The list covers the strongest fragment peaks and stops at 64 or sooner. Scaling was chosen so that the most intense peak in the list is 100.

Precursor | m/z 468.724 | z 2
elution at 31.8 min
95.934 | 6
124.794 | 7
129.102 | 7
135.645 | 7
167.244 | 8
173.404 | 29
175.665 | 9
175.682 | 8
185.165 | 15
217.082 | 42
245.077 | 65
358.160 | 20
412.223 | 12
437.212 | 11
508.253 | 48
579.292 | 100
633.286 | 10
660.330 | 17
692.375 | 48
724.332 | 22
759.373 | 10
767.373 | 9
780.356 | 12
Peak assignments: {"y3+ +FDR": 437.212, "y4+ +A": 508.253, "y5+ +A": 579.292, "y6+ +L": 692.375, "b2+ +DE": 245.077, "b3+ +L": 358.160, "a2+": 217.082}
Putative IDs: {"DELAAFDR": "98%"}
Chemical formula: C40H61N11O15
Backbone bonds with an ion: 4 of 7
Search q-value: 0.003
Protein: Ribosome hibernation promoting factor (hpf, A0A0D8FUW9)
Position in protein: 74-81
Taxon: Ferrimicrobium acidiphilum
Neutral mass: 935.433 Da
Termini: one end was not made by the enzyme
Order taken from the database: D1-E2, F6-R8

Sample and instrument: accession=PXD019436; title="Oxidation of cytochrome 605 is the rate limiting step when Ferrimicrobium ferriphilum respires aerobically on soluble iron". Sample organism: Ferrimicrobium acidiphilum DSM 19497. Protease for the digest: trypsin. MS2 spectra: HCD, acquired on Orbitrap Fusion.